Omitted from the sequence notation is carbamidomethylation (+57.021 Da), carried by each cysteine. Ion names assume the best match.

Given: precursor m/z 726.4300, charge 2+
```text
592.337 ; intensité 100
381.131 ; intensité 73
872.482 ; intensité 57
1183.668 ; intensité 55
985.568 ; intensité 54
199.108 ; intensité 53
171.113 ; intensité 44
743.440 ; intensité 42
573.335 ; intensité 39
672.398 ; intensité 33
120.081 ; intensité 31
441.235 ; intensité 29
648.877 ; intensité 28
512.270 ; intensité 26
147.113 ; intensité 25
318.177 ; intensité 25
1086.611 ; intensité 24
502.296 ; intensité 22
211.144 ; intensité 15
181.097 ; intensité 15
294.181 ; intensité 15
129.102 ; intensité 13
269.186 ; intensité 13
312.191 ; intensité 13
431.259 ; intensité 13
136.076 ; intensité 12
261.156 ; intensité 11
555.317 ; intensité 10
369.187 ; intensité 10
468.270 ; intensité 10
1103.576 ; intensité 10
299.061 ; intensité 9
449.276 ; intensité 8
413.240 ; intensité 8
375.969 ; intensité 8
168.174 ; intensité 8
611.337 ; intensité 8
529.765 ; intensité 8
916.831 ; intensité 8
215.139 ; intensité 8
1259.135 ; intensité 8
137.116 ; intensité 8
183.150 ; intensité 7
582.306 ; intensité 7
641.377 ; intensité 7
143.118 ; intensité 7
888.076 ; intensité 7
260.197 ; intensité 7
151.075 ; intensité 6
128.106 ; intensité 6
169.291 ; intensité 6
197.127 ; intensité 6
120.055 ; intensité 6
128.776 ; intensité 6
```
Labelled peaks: y_1 +K 147.113; y_2 +N 261.156; y_3 +G 318.177; y_4 +L 431.259; y_5 +A 502.296; y_6 +A 573.335; y_7 +V 672.398; y_8 +A 743.440; y_9 +E 872.482; y_10 +L 985.568; y_11 +T 1086.611; y_12 +P 1183.668; y_12^2 592.337; y_13^2 +L 648.877; b_2 +[+42.0106]-IL 269.186; y_1-18 129.102; b_4-18 449.276; a_1 128.106; internal AV-28 143.118; internal AV 171.113; internal PT-18 181.097; internal LP-28 183.150; internal TL-18 197.127; internal PT 199.108; internal LP 211.144; internal TL 215.139; internal LPT-18 294.181; internal LPT 312.191; internal LEAV 413.240; internal PTLE 441.235; internal PTLEA 512.270; internal PTLEAV 611.337
Best hit: [+42.0106]-ILPTLEAVAALGNK
Assignment confidence: confident
Could also be: n/a
Modified residues: acetylation on the N-terminus
Mass error: +4.1 ppm
Intensity explained: 76%
Backbone bonds with an ion: 13 of 13
Observed mass: 1450.845 Da
Residues the ladder does not order: none

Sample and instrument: The biological material was derived from Homo sapiens. Sample conditions: material: prostate tissue, FFPE radical prostatectomy; method: Super-SILAC spike-in standard, Q Exactive; extract: whole cell protein extract, FASP digest, SAX fractionation. Digestion was done with trypsin. Fragmentation: HCD.